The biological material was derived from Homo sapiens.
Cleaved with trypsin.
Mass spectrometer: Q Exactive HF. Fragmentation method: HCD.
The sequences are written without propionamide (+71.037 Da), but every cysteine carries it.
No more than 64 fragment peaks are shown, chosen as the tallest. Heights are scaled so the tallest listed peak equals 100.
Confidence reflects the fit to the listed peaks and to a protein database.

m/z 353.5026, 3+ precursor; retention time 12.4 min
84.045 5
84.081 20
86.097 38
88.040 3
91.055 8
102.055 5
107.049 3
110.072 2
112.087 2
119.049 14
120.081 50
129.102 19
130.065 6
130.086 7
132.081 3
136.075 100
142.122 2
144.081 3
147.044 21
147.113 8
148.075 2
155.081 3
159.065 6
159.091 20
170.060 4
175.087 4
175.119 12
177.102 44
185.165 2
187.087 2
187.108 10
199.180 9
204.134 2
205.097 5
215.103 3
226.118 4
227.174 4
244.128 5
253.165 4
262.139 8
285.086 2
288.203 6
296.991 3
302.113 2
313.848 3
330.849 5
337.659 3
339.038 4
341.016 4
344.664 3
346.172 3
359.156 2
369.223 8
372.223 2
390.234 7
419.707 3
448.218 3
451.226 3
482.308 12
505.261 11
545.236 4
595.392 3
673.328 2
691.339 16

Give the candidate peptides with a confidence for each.
1. YGFWDKDK (confidence 0.99)

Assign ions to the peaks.
84.081 is imm(K-NH3) | 88.040 is imm(D) | 120.081 is imm(F) | 129.102 is y1-H2O | 130.086 is y1-NH3 | 136.075 is imm(Y) | 147.113 is y1 | 159.091 is imm(W) | 177.102 is internal-GF-CO | 187.108 is y3-NH3++ | 205.097 is internal-GF | 244.128 is y2-H2O | 262.139 is y2 | 302.113 is internal-WD | 337.659 is y5-NH3++ | 346.172 is y5++ | 359.156 is internal-DKD | 372.223 is y3-H2O | 390.234 is y3 | 419.707 is y6++ | 448.218 is y7++ | 505.261 is y4 | 545.236 is internal-WDKD | 673.328 is y5-H2O | 691.339 is y5

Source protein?
Hyaluronan and proteoglycan link protein 1 (HAPLN1, P10915), residues 238 to 245.

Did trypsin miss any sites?
Yes; the enzyme missed 1, after K6.

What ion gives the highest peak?
The ion imm(Y) gives the peak at m/z 136.075; it corresponds to the immonium ion of tyrosine.